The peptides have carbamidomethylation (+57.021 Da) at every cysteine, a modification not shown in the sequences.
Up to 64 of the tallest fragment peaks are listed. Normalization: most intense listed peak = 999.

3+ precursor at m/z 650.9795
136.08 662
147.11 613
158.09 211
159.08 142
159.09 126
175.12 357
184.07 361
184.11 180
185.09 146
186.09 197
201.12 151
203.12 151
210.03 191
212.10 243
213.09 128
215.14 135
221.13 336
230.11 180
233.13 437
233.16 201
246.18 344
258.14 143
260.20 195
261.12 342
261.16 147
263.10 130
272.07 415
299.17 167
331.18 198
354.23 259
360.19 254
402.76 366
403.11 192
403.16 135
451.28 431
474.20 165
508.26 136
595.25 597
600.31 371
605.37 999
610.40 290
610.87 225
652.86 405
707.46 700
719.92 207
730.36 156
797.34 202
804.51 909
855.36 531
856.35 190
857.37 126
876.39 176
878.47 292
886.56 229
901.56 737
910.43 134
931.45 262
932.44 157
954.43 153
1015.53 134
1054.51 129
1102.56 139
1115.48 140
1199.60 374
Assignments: 147.11 -> y1, 246.18 -> y2, 605.37 -> y5, 878.47 -> y8, 1015.53 -> y9, 508.26 -> y9²⁺, 1102.56 -> y10, 1199.60 -> y11, 600.31 -> y11²⁺, 730.36 -> y13²⁺, 230.11 -> b3, 931.45 -> y17-H2O²⁺, 212.10 -> b3-H2O, 474.20 -> b5-H2O, 360.19 -> internal-PYV, 595.25 -> internal-PSHSAD, 136.08 -> imm. Y
Sequence: AGTFDPYPSHSADPYVVK (prob. 99%)
Molecular formula: C90H127N21O28
Calculated monoisotopic mass: 1949.9159 Da
Share of listed intensity explained: 33%
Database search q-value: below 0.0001
Source protein: Cilia-and flagella-associated protein 96 (JEQ12_013157, A0A6P3ERJ9)
Taxon: Ovis aries
Order taken from the database: A1-T3, F4-D5, P6-Y7, S11-D13, P14-V16

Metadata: The specimen is from Ovis aries. Recorded for this sample: strain: hair sheep. Peptides were generated by digestion with trypsin. The experiment used Q Exactive Plus as its mass spectrometer.